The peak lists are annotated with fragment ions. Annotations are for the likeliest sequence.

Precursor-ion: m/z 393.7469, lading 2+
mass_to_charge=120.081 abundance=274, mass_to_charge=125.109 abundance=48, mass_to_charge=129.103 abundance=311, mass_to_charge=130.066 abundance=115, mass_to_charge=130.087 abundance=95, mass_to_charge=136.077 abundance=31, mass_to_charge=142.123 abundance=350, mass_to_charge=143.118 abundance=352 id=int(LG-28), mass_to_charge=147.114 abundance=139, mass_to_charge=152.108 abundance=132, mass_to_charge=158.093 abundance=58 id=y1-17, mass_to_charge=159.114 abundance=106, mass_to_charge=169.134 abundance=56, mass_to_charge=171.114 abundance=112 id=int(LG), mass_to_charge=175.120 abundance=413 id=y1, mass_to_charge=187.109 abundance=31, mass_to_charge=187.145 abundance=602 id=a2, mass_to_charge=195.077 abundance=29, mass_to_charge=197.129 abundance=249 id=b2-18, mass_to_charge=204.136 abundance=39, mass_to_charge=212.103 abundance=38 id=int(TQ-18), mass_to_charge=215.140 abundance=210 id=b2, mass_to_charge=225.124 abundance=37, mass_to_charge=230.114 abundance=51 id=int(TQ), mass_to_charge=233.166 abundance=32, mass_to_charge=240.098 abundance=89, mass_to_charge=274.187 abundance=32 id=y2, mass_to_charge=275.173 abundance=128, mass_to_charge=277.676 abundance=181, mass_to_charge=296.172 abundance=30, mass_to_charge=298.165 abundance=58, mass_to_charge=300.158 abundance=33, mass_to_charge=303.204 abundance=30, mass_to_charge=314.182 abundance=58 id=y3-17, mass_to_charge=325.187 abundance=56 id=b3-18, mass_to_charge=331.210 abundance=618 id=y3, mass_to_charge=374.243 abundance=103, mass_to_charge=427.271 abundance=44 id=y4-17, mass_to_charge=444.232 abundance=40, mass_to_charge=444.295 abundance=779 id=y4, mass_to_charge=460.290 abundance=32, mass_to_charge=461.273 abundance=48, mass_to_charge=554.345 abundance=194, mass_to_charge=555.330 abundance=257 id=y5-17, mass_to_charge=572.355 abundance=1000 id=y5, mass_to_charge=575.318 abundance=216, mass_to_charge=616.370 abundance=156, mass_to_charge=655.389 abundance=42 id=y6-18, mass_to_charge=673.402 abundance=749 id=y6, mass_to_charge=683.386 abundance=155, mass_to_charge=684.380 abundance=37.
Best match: LTQLGVR
Confidence: 0.99
Mass error: +4.2 ppm
Backbone bonds with an ion: 6 of 6
Observed mass: 785.479 Da

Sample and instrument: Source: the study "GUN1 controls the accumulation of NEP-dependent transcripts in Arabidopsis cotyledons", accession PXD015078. The material is from Arabidopsis thaliana. Soluble proteins from ground 6 DAS seedlings in HEPES buffer, short SDS-PAGE, in-gel trypsin digestion; nanoLC on a 40 cm C18 column, 60 min gradient, Q Exactive HF DDA (top 30). The proteins underwent trypsin digestion.